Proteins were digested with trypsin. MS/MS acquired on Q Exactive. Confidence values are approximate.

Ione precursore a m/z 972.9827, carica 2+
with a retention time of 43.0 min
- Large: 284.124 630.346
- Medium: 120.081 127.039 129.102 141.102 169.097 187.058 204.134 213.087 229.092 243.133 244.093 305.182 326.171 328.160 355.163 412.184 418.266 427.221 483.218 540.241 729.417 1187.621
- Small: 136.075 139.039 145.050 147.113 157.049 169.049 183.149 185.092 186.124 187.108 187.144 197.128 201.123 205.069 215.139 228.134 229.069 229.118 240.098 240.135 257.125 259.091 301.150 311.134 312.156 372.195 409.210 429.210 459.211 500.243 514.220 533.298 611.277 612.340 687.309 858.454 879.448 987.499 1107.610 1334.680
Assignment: APADQQFSLEEVPDLTGK
Probability: 0.99
Modified residues: none
Calculated mass: 1943.9476 Da
Share of listed intensity explained: 76%
Precursor neutral mass: 1943.951 Da
Termini: one end was not made by the enzyme
Order taken from the database: A1-P2, S8-L9
Fragment matches:
147.113  y1
204.134  y2
305.182  y3
418.266  y4
533.298  y5
630.346  y6
729.417  y7
858.454  y8
987.499  y9
1187.621  y11
1334.680  y12
169.097  b2
240.135  b3
355.163  b4
483.218  b5
611.277  b6
129.102  y1-H2O
186.124  y2-H2O
187.108  y2-NH3
612.340  y6-H2O
141.102  a2
185.092  internal PD-CO
187.144  internal LT-CO
197.128  internal VP
201.123  internal SL
213.087  internal PD
215.139  internal LT
229.118  internal EV
243.133  internal LE
244.093  internal DQ
257.125  internal QQ
259.091  internal EE
284.124  internal PAD
312.156  internal VPD
326.171  internal EVP
412.184  internal PADQ
427.221  internal PDLT
459.211  internal SLEE
540.241  internal PADQQ
687.309  internal PADQQF
120.081  imm F